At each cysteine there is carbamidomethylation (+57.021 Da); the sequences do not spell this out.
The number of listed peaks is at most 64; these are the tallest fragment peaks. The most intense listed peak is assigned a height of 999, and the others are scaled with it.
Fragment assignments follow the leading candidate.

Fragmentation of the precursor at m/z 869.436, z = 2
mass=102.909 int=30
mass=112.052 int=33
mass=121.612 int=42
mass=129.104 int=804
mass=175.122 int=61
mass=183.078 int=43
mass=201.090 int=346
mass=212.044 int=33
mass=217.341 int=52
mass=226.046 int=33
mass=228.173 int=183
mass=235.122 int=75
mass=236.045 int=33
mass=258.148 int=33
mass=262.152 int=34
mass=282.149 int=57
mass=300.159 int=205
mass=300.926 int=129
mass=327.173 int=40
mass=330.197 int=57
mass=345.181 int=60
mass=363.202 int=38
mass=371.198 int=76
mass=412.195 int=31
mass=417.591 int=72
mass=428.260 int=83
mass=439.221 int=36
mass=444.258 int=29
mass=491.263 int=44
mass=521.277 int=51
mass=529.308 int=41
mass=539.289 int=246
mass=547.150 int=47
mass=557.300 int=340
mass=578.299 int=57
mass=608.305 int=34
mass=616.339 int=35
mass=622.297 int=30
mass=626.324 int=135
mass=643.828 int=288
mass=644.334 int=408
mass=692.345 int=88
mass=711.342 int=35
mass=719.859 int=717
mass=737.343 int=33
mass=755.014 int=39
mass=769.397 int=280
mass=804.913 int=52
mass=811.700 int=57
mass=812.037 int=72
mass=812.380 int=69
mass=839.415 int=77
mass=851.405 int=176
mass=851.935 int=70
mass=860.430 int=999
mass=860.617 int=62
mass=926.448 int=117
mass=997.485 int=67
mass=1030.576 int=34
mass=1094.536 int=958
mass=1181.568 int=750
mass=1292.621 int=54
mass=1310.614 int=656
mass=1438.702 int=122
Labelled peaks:
- 175.122: y1
- 183.078: b2-H2O
- 201.090: b2
- 228.173: VK internal
- 258.148: KE internal
- 262.152: y2
- 282.149: b3-H2O
- 300.159: b3
- 327.173: KES-H2O internal
- 345.181: KES internal
- 363.202: y3
- 428.260: b4
- 491.263: y4
- 529.308: a5
- 539.289: b5-H2O
- 557.300: b5
- 578.299: y5
- 616.339: a6
- 626.324: b6-H2O
- 644.334: b6
- 692.345: y6
- 711.342: y13-NH3^2
- 719.859: y13^2
- 769.397: y14^2
- 804.913: y15^2
- 839.415: y7
- 860.430: prec-H2O^2
- 926.448: y8
- 997.485: y9
- 1094.536: y10
- 1181.568: y11
- 1310.614: y12
- 1438.702: y13
ID: EAVKESPASFNSQTSR
Reliability: 99%
Competing matches: none in contention
Matched intensity: 73%
Bond coverage: 15 of 15
Protein match: Nitroreductase family protein (RAK27_17615, A0AAW9JVB8)
Residues: 35-50
Organism: Carnobacterium maltaromaticum
Measured neutral mass: 1736.857 Da
Residues the ladder does not order: none

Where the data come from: Recorded for this sample: material: bacterial cells; medium: meat simulation medium; time: exponential growth phase. Enzyme: trypsin. The fragmentation method was HCD, and the measurements were made on Q Exactive HF-X.